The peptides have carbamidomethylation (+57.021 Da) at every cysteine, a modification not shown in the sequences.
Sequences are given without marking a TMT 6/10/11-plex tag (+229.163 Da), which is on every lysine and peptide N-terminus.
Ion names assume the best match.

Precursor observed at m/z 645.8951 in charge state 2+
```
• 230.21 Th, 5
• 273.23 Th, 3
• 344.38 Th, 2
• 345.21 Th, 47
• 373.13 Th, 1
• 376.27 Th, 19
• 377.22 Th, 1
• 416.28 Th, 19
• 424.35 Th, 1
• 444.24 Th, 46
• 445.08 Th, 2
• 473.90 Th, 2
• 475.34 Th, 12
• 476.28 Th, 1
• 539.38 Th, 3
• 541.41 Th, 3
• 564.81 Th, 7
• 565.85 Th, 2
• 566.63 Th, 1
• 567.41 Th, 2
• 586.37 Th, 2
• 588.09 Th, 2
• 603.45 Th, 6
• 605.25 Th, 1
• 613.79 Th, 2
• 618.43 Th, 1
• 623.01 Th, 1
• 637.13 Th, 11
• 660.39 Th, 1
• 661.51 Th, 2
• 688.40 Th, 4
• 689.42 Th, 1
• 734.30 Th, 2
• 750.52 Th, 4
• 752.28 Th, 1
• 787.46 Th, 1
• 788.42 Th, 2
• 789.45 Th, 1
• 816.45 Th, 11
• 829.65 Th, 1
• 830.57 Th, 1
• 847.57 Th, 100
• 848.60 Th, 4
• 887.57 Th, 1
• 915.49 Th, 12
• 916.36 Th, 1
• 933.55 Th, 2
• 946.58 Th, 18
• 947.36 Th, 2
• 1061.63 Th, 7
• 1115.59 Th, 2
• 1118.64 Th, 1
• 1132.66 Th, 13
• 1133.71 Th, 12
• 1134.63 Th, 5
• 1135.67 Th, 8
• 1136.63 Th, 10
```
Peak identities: 376.27 y1 | 475.34 y2 | 603.45 y3 | 750.52 y4 | 847.57 y5 | 946.58 y6 | 473.90 y6++ | 345.21 b1 | 444.24 b2 | 541.41 b3 | 688.40 b4 | 816.45 b5 | 915.49 b6 | 416.28 a2 | 788.42 a5 | 637.13 p-H2O++ | 377.22 y1 isotope | 445.08 b2 isotope | 476.28 y2 isotope | 689.42 b4 isotope | 848.60 y5 isotope | 916.36 b6 isotope
Putative peptide: DVPFQVK - 99%
Mass error: +0.6 ppm
Explained intensity: 75%
Bonds covered: 6 of 6
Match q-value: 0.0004
Taxon: Homo sapiens
Neutral mass: 1289.776 Da

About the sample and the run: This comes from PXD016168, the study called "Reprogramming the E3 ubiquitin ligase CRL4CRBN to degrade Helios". Sample: Homo sapiens. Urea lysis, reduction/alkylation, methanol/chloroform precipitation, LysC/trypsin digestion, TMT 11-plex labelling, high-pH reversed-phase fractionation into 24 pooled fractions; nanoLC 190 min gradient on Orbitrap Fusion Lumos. Sample details: run type: fraction series; strain: Jurkat; material: cells; health: T-cell acute lymphoblastic leukemia cell line; time: 4 hours; tmt channels: vehicle (DMSO) x3, ALV1 1 µM, ALV2 1 µM; fraction: 7. Enzyme: trypsin. Precursors were fragmented using CID; instrument: Orbitrap Fusion Lumos. Fragment masses are of low resolution, good to about 0.5 m/z.